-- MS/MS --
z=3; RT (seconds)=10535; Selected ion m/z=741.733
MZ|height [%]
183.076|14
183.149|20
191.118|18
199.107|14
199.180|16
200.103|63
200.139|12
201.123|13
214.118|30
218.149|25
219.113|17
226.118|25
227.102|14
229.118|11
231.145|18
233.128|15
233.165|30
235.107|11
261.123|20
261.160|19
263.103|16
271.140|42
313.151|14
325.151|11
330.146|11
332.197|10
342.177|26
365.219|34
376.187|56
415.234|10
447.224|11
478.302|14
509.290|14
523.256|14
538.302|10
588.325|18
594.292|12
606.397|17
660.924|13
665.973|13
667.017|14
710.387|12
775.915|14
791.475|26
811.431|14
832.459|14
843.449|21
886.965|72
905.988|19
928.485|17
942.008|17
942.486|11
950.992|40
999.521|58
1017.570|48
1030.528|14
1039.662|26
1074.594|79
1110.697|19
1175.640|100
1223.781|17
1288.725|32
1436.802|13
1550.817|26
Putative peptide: AAAQAFIDFLTGPEGQKIFAK
Probability correct: 99%
Runners-up: n/a
Modifications: none
Chemical formula: C104H159N25O29
Theoretical neutral mass: 2222.1736 Da
Share of listed intensity explained: 49%
Bonds covered: 14 of 20
From protein: ABC transporter, periplasmic substrate-binding protein (CT0670, Q8KEL8)
Location: 232-252
Organism: Chlorobaculum tepidum
Precursor neutral mass: 2222.177 Da
Peak annotations: 218.149 = y2+, 365.219 = y3+, 478.302 = y4+, 606.397 = y5+, 791.475 = y7+, 1017.570 = y9+, 509.290 = y9++, 1074.594 = y10+, 1175.640 = y11+, 588.325 = y11++, 1288.725 = y12+, 1550.817 = y14+, 775.915 = y14++, 832.459 = y15++, 905.988 = y16++, 214.118 = b3+, 342.177 = b4+, 200.139 = y2-H2O+, 201.123 = y2-NH3+, 231.145 = y4-NH3++, 325.151 = b4-NH3+, 1030.528 = b10-H2O+, 271.140 = int. AAQ, 332.197 = int. AFI, 376.187 = int. FID, 447.224 = int. AFID, 523.256 = int. FIDF

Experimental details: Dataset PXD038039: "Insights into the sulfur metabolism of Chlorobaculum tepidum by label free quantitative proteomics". Organism: Chlorobaculum tepidum TLS. Sample details: material: whole cell lysate; time: 40 hours post incubation. Peptides were generated by digestion with trypsin. Fragmentation mode: HCD.